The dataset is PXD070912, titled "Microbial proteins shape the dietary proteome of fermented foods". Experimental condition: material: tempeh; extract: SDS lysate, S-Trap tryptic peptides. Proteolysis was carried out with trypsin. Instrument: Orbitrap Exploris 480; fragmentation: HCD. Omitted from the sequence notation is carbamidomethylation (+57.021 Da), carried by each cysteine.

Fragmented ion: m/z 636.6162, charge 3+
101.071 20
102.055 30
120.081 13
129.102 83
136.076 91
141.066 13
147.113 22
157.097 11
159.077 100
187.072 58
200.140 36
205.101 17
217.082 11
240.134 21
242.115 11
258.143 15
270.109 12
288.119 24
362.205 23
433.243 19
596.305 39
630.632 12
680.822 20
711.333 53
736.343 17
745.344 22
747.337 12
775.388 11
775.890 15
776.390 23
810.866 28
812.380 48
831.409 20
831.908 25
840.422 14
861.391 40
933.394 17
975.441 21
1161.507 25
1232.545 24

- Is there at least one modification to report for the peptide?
  No.

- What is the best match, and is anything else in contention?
  DATMEKAGEYTDYASQK
Probability correct: 99%
Competing matches: none

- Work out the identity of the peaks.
  159.077 → a2
136.076 → imm(Y)
129.102 → y1-18
187.072 → b2
711.333 → y6
812.380 → y7
861.391 → y15^2
596.305 → y5
200.140 → internal KA
102.055 → imm(E)
810.866 → y14^2
1161.507 → y10
1232.545 → y11
288.119 → b3
362.205 → y3
745.344 → y13^2
147.113 → y1
975.441 → y8
101.071 → imm(Q)
680.822 → y12^2
433.243 → y4
736.343 → y13-18^2
933.394 → b9
258.143 → y2-17
747.337 → b7
270.109 → b3-18
217.082 → internal TD